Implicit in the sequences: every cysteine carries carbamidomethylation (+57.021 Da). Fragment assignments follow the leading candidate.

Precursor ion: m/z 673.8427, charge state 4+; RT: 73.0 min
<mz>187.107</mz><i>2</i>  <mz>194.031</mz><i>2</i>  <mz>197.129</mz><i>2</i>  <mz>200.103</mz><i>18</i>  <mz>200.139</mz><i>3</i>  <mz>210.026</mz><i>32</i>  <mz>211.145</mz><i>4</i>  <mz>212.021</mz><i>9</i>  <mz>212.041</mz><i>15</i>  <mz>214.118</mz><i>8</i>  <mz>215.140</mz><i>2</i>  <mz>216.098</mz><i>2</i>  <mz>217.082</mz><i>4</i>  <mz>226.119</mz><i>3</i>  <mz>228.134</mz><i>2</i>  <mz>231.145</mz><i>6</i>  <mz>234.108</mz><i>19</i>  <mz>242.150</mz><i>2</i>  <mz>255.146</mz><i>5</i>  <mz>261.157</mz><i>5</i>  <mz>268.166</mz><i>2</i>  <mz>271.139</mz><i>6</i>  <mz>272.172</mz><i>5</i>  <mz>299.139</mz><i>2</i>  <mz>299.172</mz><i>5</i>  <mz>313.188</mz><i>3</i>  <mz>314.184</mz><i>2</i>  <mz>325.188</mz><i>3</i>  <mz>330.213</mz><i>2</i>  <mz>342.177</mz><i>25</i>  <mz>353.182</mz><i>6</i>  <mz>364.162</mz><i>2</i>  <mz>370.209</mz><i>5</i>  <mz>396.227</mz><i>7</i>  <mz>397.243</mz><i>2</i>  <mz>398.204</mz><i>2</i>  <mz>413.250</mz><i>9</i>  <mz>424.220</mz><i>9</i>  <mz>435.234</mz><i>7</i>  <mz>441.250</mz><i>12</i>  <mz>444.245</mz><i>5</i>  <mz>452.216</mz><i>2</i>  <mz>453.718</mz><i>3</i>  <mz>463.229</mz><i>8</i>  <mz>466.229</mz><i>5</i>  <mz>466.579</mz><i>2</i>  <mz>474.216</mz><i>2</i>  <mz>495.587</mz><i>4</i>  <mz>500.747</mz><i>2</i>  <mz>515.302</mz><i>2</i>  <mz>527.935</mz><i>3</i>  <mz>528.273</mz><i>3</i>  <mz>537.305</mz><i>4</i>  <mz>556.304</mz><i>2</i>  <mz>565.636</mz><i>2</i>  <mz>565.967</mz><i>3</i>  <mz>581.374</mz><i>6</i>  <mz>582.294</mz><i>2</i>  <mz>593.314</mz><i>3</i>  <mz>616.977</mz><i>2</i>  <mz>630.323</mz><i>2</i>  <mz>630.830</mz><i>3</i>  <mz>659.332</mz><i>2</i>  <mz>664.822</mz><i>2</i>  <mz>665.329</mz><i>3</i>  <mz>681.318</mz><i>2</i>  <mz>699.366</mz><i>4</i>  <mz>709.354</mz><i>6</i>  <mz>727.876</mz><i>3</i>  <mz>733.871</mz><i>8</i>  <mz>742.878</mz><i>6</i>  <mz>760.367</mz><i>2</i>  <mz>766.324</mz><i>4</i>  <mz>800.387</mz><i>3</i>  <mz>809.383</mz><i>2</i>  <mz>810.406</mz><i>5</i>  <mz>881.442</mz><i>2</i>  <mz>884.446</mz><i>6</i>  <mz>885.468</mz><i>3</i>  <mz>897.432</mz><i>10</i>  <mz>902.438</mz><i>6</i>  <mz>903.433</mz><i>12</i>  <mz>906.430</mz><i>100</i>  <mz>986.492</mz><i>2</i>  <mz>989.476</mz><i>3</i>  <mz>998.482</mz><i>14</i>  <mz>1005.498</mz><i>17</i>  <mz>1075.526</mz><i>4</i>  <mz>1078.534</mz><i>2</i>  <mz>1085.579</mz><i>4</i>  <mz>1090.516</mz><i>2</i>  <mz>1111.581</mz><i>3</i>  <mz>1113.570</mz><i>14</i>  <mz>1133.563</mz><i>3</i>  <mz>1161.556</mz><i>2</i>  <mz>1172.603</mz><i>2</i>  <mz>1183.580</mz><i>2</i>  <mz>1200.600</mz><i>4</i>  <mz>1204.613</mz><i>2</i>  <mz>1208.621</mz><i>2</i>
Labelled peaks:
- y9, 998.482
- y8, 897.432
- y3, 424.220
- b13-H2O++, 733.871
- y6, 709.354
- b13++, 742.878
- y2, 261.157
- y7, 810.406
- b12++, 699.366
- b13+++, 495.587
- y4, 537.305
- b14+++ M+1, 528.273
- b11++, 630.830
- y10, 1111.581
- b14+++, 527.935
- b15+++ M+1, 565.967
- b15+++, 565.636
- y18-NH3++, 986.492
- b20++, 1078.534
- b12+++, 466.579
- y11, 1208.621
Top candidate: ARNPQHTLRGEHSPLTSTGDLYNK
Certainty: highly likely, 90%
Other possibilities: n/a
PTMs: none; Monoisotopic mass: 2691.3477 Da; Error: -2.2 ppm; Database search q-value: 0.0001; From protein: Uncharacterized protein (LtaPh_2710600, A0A640KKI3); Organism: Leishmania tarentolae; Measured neutral mass: 2691.342 Da

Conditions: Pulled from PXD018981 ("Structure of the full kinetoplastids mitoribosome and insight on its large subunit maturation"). Organisms in this study: Leishmania tarentolae and Trypanosoma cruzi cruzi. Proteins precipitated in cold ammonium acetate/methanol, digested with trypsin, analysed by nanoLC-MS/MS on a Q Exactive Plus with EASY-nanoLC 1000, label-free. Enzyme used for proteolysis: trypsin. Fragmentation | HCD.